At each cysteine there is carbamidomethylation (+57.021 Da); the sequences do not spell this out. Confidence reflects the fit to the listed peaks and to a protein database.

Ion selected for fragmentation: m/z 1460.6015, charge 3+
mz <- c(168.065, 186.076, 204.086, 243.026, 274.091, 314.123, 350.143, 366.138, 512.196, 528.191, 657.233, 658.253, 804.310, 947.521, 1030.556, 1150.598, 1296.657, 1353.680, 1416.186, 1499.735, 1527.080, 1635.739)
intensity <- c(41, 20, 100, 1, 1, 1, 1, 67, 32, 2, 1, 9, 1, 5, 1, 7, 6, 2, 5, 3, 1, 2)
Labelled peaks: -
Putative peptide: unidentified

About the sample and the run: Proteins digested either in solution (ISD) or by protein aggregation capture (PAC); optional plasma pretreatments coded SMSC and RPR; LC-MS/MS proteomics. Protease used: trypsin. Fragmented by HCD.